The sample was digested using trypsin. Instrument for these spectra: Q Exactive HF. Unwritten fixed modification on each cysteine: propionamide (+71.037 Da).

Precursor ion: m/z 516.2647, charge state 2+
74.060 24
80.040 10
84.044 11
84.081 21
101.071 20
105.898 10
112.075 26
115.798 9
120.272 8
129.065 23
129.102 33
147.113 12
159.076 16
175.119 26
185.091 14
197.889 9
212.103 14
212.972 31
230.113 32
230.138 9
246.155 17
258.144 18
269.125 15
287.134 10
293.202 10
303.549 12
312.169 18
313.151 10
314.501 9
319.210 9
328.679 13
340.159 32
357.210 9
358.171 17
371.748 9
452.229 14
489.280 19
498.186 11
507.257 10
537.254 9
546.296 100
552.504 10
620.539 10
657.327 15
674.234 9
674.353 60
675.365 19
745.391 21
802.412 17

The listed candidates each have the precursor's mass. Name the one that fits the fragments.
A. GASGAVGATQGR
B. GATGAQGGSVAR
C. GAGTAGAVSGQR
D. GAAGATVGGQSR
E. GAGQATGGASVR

B fits best. Matched b and y ions per candidate: 3 for A, 12 for B, 8 for C, 3 for D and 5 for E.

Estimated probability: 0.99
Ion assignments:
ion	m/z
T immonium	74.060
Q-NH3 immonium	84.044
a2	101.071
b2	129.065
int(TG)	159.076
y1	175.119
b3-H2O	212.103
b3	230.113
y2	246.155
int(SVA)	258.144
b4-H2O	269.125
b4	287.134
y7-H2O++	328.679
b5-H2O	340.159
b5	358.171
y10++	452.229
y5	489.280
parent-H2O++	507.257
y6	546.296
y7-NH3	657.327
y7	674.353
y8	745.391
y9	802.412